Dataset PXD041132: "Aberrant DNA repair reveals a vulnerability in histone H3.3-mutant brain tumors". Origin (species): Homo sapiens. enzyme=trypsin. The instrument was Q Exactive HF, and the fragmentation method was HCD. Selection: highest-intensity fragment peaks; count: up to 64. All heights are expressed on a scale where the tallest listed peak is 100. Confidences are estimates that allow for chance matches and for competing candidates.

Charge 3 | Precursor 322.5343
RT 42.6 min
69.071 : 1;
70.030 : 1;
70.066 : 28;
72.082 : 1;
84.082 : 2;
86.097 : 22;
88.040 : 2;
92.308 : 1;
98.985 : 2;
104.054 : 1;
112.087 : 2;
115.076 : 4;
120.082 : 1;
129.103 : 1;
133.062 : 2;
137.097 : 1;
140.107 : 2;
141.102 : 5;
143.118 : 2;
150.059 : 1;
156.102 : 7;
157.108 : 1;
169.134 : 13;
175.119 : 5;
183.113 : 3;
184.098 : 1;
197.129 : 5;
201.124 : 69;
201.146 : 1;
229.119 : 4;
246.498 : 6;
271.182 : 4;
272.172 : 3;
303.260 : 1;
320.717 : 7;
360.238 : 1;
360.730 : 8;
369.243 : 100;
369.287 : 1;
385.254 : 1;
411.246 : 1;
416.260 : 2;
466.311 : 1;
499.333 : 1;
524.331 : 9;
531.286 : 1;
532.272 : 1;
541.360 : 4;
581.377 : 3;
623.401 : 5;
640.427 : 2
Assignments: y6^2+ 369.243, a2 201.124, imm. P 70.066, imm. L/I 86.097, internal-PV-CO 169.134, y4-NH3 524.331, y6-NH3^2+ 360.730, y5^2+ 320.717, y6^3+ 246.498, y1 175.119, y5-NH3 623.401, internal-PV 197.129, y4 541.360, b2 229.119, y4^2+ 271.182, y2 272.172, a1 88.040, y5 640.427, imm. R-NH3 112.087, y3-NH3 411.246, imm. V 72.082, internal-PVLR 466.311, y1-H2O 157.108
Best candidate: DIPVLRPR
Confidence in the match: 0.98
Modified residues: none
Molecular formula: C43H76N14O11
Monoisotopic mass: 964.5818 Da
Mass error: -0.8 ppm
Matched intensity: 85%
Precursor neutral mass: 964.581 Da